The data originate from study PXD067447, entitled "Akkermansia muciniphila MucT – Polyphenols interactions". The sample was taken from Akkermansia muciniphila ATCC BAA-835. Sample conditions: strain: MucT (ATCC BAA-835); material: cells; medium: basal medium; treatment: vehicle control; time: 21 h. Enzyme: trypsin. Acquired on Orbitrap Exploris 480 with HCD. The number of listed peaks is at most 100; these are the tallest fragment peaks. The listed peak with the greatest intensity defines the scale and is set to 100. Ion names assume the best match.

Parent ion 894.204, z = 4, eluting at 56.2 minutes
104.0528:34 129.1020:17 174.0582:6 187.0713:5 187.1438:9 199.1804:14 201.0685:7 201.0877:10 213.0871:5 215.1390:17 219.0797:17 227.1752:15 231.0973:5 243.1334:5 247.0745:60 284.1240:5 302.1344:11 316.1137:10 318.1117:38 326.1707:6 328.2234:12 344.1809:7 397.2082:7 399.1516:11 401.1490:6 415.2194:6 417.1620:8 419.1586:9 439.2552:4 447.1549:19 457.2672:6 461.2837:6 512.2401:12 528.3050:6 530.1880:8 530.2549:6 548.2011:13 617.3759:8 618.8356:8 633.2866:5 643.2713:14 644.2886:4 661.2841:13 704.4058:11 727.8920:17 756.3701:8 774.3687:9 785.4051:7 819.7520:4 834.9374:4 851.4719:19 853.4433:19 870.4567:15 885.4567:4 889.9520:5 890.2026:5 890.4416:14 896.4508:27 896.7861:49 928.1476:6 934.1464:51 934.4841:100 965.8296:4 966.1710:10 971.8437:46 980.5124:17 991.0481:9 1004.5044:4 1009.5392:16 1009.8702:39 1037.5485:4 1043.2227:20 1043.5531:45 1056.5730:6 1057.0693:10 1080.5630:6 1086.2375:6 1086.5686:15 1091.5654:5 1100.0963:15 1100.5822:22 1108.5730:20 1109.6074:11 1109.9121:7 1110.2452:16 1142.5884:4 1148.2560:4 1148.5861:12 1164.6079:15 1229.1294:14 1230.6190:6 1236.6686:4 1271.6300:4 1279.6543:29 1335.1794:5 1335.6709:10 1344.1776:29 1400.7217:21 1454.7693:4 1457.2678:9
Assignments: [(461.28, "y4"), (617.38, "y6"), (704.41, "y7"), (851.47, "y8"), (980.51, "y9"), (1108.57, "y10"), (1236.67, "y11"), (618.84, "y11^2+"), (1454.77, "y13"), (727.89, "y13^2+"), (785.41, "y14^2+"), (834.94, "y15^2+"), (870.46, "y16^2+"), (991.05, "y18^2+"), (1056.57, "y19^2+"), (1100.10, "y20^2+"), (1164.61, "y21^2+"), (1229.13, "y22^2+"), (819.75, "y22^3+"), (1279.65, "y23^2+"), (853.44, "y23^3+"), (1344.18, "y24^2+"), (896.45, "y24^3+"), (1400.72, "y25^2+"), (934.15, "y25^3+"), (1457.27, "y26^2+"), (971.84, "y26^3+"), (1009.54, "y27^3+"), (1043.22, "y28^3+"), (1086.24, "y29^3+"), (1109.91, "y30^3+"), (1148.26, "y31^3+"), (247.07, "b2"), (318.11, "b3"), (447.15, "b4"), (548.20, "b5"), (661.28, "b6"), (774.37, "b7"), (129.10, "y1-18"), (1091.57, "y10-17"), (1335.18, "y24-18^2+"), (1335.67, "y24-17^2+"), (530.19, "b5-18"), (643.27, "b6-18"), (756.37, "b7-18"), (219.08, "a2"), (419.16, "a4"), (889.95, "prec-17^4+"), (187.07, "internal-DA"), (187.14, "internal-TL-28"), (199.18, "internal-LL-28"), (201.09, "internal-AE"), (213.09, "internal-ET-18"), (215.14, "internal-TL"), (227.18, "internal-LL"), (231.10, "internal-ET"), (243.13, "internal-LE"), (284.12, "internal-AET-18"), (302.13, "internal-AET"), (316.11, "internal-DAE"), (326.17, "internal-ETL-18"), (328.22, "internal-TLL"), (344.18, "internal-ETL"), (415.22, "internal-AETL"), (417.16, "internal-DAET"), (457.27, "internal-ETLL"), (104.05, "immonium M"), (890.20, "prec-17^4+ M+1"), (896.79, "y24^3+ M+1"), (934.48, "y25^3+ M+1"), (1009.87, "y27^3+ M+1"), (1043.55, "y28^3+ M+1"), (1057.07, "y19^2+ M+1"), (1086.57, "y29^3+ M+1"), (1110.25, "y30^3+ M+1"), (1148.59, "y31^3+ M+1")]
Putative peptide: MDAETLLLETEESMLKAVDFAKQEFSGVRTGK
Chance of being right: 99%
Mods: none | Share of listed intensity explained: 88% | Backbone bonds with an ion: 25 of 31 | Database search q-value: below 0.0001 | Source protein: Ribosome-recycling factor (frr, B2UKL9) | Location: 1-32 | Taxon: Akkermansia muciniphila | Measured neutral mass: 3572.787 Da | Stretches of unproven order: L15-K16, F20-A21, G27-V28, R29-K32